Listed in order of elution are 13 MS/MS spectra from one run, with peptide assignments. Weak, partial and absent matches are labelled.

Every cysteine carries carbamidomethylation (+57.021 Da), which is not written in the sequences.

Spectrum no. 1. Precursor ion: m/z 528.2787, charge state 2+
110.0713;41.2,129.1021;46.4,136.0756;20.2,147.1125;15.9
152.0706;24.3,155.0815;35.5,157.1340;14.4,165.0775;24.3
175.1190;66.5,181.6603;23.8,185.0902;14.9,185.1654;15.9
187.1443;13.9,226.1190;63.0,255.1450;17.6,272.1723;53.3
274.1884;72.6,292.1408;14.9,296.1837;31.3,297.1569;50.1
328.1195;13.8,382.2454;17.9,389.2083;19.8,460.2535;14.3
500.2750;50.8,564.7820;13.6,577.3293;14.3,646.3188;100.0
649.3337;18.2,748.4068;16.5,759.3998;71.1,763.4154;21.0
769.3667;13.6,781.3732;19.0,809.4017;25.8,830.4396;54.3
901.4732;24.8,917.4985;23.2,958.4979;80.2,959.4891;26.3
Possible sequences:
* PGAALGEAVDR (confidence 0.99)
Ions assigned: 155.0815 b2 | 175.1190 y1 | 226.1190 b3 | 297.1569 b4 | 460.2535 y4 | 646.3188 y6 | 649.3337 b8-H2O | 748.4068 b9-H2O | 759.3998 y7 | 830.4396 y8 | 901.4732 y9 | 958.4979 y10

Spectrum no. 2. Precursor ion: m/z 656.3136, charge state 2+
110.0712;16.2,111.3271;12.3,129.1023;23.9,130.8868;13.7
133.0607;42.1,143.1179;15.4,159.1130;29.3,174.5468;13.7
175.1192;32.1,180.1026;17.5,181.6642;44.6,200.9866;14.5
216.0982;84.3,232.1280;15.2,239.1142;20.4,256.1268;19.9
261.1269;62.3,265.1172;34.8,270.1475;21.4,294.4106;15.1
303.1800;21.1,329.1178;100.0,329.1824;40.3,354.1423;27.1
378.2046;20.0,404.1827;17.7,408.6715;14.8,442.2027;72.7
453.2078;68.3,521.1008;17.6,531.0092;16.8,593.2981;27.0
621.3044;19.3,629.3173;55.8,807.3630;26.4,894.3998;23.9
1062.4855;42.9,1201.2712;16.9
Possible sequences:
* THDVPAADSVSVN (confidence 0.99)
Ions assigned: 110.0712 immonium H | 133.0607 y1 | 232.1280 y2 | 239.1142 b2 | 354.1423 b3 | 404.1827 b8²⁺ | 453.2078 b4 | 621.3044 b6 | 807.3630 b8 | 894.3998 b9 | 1062.4855 b11-H2O

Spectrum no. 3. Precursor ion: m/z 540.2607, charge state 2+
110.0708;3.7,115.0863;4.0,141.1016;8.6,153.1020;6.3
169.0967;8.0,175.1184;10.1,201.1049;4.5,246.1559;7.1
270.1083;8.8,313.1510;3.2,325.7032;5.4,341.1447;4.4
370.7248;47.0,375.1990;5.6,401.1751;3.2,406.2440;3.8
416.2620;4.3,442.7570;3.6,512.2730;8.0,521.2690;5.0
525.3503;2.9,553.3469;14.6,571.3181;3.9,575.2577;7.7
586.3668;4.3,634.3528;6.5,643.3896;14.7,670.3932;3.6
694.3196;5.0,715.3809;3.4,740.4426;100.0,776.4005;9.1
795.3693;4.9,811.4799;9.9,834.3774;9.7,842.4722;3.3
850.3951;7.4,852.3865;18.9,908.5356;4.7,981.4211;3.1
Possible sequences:
* GGIGTTW(diox)EAR (confidence 0.90)
Ions assigned: 175.1184 y1 | 246.1559 y2 | 375.1990 y3 | 575.2577 y4-H2O | 694.3196 y5 | 795.3693 y6 | 834.3774 b8 | 852.3865 y7

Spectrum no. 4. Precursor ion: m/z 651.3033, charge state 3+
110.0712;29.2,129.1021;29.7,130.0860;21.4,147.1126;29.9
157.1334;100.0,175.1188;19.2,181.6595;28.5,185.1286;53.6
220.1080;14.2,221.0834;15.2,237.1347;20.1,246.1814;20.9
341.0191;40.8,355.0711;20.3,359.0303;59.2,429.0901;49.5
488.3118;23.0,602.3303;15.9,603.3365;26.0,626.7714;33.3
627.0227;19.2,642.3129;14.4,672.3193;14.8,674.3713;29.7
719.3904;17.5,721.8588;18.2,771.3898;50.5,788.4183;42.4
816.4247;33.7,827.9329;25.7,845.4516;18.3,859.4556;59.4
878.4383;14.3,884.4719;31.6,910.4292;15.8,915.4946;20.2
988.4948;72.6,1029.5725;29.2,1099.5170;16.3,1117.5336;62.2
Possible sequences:
* MDDDAQM(ox)VAIDKDQLAR with an M+1 precursor (confidence 0.80)
* other (confidence 0.20)
Ions assigned: 175.1188 y1 | 602.3303 y5 | 603.3365 y5+i | 845.4516 y7 | 878.4383 y16-CH4SO²⁺ | 910.4292 y16²⁺ | 1029.5725 y9

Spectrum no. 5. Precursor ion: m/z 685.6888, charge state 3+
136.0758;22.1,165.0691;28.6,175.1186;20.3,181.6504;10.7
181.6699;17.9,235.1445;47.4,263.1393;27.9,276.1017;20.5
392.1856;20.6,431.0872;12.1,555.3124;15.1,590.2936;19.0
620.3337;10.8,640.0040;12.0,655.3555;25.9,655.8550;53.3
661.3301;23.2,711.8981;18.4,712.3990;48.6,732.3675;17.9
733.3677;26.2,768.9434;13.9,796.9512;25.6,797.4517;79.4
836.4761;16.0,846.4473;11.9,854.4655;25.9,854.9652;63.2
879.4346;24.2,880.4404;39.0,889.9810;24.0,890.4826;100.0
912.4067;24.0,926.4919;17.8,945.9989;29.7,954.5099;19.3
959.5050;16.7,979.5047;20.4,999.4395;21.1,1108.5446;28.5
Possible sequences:
* M(ox)QADGLIAENAAPAGTPVRR with an M+1 precursor (confidence 0.90)
Ions assigned: 175.1186 y1 | 276.1017 b2 | 555.3124 y11²⁺ | 655.3555 y13²⁺ | 655.8550 y13²⁺+i | 711.8981 y14²⁺ | 712.3990 y14²⁺+i | 796.9512 y16²⁺ | 797.4517 y16²⁺+i | 836.4761 y8-NH3 | 854.4655 y17²⁺ | 854.9652 y17²⁺+i | 889.9810 y18²⁺ | 890.4826 y18²⁺+i

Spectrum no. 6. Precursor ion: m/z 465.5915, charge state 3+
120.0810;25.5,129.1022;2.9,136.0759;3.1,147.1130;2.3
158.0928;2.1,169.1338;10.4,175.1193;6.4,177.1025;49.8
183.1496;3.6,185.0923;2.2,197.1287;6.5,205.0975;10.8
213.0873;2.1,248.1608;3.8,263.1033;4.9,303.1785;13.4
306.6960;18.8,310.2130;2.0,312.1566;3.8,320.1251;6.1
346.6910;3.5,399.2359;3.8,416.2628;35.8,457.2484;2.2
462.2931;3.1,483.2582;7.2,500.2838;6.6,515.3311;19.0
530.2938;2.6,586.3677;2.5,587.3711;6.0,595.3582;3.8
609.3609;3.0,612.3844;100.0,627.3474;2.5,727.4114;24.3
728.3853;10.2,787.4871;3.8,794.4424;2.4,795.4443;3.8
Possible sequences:
* PLSGVNVPHVGYR (confidence 0.25)
* other (confidence 0.75)
Ions assigned: 136.0759 immonium Y | 158.0928 y1-NH3 | 175.1193 y1 | 183.1496 a2 | 728.3853 y6

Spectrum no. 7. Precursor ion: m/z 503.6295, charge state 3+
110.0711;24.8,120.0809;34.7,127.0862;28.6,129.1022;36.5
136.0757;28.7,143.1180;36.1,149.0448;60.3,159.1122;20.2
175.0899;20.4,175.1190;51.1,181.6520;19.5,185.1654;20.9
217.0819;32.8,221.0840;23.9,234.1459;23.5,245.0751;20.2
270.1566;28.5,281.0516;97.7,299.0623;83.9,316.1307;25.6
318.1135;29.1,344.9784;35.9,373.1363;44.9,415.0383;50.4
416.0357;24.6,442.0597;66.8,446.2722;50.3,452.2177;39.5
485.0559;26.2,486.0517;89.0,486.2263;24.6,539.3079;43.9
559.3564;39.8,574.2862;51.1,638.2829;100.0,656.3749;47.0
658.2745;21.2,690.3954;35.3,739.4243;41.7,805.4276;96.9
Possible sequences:
* RLLDTGISLHNIR with an M+1 precursor (confidence 0.65)
* other (confidence 0.35)
Ions assigned: 110.0711 immonium H | 127.0862 b2-NH3²⁺ | 175.1190 y1 | 270.1566 y4²⁺ | 539.3079 y4 | 656.3749 b6 | 739.4243 y6

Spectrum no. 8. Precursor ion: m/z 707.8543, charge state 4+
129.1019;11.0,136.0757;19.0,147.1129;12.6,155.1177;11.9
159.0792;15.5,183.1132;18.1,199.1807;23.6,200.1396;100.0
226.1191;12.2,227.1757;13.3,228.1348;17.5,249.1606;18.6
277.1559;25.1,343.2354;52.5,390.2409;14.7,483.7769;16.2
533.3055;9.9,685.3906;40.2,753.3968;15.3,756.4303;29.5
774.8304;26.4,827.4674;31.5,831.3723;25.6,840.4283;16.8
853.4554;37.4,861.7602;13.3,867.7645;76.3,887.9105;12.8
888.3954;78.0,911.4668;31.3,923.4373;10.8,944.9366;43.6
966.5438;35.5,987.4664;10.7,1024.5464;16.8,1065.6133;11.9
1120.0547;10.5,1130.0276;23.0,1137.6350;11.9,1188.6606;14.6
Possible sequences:
* NLPAGHGLNAQTGVYEDLLAAGVADPVK plus a calcium ion in place of two protons (+37.947 Da), site not determined (confidence 0.40)
* other (confidence 0.60)
Ions assigned: 129.1019 y1-H2O | 136.0757 immonium Y | 147.1129 y1 | 159.0792 TG internal | 199.1807 LL-CO internal | 200.1396 a2 | 226.1191 PAG internal | 227.1757 LL internal | 228.1348 b2 | 343.2354 y3 | 685.3906 y7 | 756.4303 y8 | 827.4674 y9 | 867.7645 y26³⁺ | 888.3954 b17²⁺ | 944.9366 b18²⁺ | 1120.0547 y22²⁺

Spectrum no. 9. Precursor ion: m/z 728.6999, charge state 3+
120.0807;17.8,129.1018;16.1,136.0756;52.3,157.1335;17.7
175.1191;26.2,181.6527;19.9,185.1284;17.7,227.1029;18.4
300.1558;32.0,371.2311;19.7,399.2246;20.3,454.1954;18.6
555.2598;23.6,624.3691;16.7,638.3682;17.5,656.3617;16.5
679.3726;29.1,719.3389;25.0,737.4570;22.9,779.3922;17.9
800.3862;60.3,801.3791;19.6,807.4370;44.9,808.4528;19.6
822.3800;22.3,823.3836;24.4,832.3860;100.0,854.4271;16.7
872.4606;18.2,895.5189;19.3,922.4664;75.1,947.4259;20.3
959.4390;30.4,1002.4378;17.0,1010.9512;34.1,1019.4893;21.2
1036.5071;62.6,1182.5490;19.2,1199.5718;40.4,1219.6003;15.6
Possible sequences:
* ENLDVTTVIYNN(deam)GAYDILR (confidence 0.90)
Ions assigned: 136.0756 immonium Y | 175.1191 y1 | 454.1954 b4-H2O | 679.3726 y5 | 807.4370 y7 | 854.4271 b8-H2O | 922.4664 y8 | 1019.4893 y9-NH3 | 1036.5071 y9 | 1182.5490 y10-NH3 | 1199.5718 y10

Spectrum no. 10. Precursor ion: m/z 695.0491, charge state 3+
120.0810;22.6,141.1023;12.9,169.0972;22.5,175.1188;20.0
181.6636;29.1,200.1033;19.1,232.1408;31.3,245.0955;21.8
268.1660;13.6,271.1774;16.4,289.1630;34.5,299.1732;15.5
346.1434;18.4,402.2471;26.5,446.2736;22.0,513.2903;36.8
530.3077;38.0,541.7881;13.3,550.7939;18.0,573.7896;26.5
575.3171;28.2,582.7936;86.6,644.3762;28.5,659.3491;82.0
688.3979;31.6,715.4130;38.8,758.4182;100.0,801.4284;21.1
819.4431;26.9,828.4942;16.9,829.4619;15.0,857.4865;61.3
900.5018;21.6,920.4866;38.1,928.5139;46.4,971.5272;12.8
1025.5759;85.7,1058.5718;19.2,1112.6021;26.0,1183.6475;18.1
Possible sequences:
* AAGVQW(kyn)ALVASPAVVEQLGGR (confidence 0.85)
* other (confidence 0.15)
Ions assigned: 141.1023 PA-CO internal | 169.0972 PA internal | 175.1188 y1 | 200.1033 b3 | 232.1408 y2 | 268.1660 PAV internal | 271.1774 a4 | 289.1630 y3 | 299.1732 b4 | 402.2471 y4 | 513.2903 y10²⁺ | 530.3077 y5 | 659.3491 y6 | 758.4182 y7 | 801.4284 b8 | 857.4865 y8 | 900.5018 b9 | 971.5272 b10 | 1025.5759 y10 | 1058.5718 b11 | 1112.6021 y11 | 1183.6475 y12

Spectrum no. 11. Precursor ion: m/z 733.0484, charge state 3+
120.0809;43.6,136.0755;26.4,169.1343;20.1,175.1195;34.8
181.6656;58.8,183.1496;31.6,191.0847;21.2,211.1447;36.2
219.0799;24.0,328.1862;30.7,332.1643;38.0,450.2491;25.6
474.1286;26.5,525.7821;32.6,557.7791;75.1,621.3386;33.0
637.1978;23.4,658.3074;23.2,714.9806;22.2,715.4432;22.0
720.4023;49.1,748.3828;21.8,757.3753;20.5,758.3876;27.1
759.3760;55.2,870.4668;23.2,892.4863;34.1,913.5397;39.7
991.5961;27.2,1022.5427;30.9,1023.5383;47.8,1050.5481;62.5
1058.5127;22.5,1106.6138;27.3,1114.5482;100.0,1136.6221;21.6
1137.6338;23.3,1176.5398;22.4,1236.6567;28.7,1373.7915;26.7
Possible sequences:
* LAETGYLPDTATATAVFLADR with an M+1 precursor (confidence 0.75)
* other (confidence 0.25)
Ions assigned: 120.0809 immonium F | 136.0755 immonium Y | 175.1195 y1 | 621.3386 y5 | 720.4023 y6 | 748.3828 b7 | 892.4863 y8 | 1114.5482 b11-H2O | 1236.6567 y12

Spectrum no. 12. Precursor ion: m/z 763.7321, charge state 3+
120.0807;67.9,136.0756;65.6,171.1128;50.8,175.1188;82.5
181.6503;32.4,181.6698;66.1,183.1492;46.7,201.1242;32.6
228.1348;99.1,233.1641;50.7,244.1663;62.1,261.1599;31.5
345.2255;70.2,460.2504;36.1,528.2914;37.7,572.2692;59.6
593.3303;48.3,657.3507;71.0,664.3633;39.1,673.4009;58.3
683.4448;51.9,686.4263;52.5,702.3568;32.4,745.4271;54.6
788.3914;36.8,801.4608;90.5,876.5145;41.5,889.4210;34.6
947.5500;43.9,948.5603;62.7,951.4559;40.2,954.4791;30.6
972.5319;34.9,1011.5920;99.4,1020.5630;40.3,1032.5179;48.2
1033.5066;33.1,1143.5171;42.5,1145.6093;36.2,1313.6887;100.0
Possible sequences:
* FIGEPASWLEM(ox)PIQAGVGITR with an M+1 precursor (confidence 0.80)
* FIGEPASW(ox)LEMPIQAGVGITR with an M+1 precursor (confidence 0.10)
Ions assigned for the first candidate: 120.0807 immonium F | 175.1188 y1 | 228.1348 AGV internal | 233.1641 a2 | 261.1599 b2 | 673.4009 y7 | 702.3568 b7 | 801.4608 y8 | 1011.5920 y10

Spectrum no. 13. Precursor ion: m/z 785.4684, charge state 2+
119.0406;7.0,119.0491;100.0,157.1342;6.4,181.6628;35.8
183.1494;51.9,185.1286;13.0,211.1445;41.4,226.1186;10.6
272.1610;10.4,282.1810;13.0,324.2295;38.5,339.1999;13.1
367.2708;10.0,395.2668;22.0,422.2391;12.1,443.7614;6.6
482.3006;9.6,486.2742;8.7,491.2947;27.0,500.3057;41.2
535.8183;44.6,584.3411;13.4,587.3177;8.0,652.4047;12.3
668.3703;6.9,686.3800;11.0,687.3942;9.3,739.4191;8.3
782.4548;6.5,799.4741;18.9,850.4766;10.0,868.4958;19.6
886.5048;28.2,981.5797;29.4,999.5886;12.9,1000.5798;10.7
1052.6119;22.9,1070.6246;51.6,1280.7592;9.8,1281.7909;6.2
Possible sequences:
* FPQLTVLSIAPLLAS (confidence 0.99)
Ions assigned: 272.1610 y3-H2O | 282.1810 IAP internal | 324.2295 PLL internal | 339.1999 PQL internal | 395.2668 IAPL internal | 482.3006 y5-H2O | 486.2742 b4 | 500.3057 y5 | 587.3177 b5 | 652.4047 PQLTVL internal | 668.3703 b6-H2O | 686.3800 b6 | 782.4548 b7-NH3 | 799.4741 b7 | 868.4958 b8-H2O | 886.5048 b8 | 981.5797 b9-H2O | 999.5886 b9 | 1052.6119 b10-H2O | 1070.6246 b10 | 1280.7592 b12

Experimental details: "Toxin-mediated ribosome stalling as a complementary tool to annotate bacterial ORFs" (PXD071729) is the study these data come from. The sample was sourced from Mycobacterium tuberculosis H37Rv. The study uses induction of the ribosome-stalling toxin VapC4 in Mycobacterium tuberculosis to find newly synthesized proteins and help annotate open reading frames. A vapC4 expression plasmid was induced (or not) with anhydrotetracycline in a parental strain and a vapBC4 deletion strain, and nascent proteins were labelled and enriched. The proteins had been digested by trypsin. The instrument was Orbitrap Eclipse.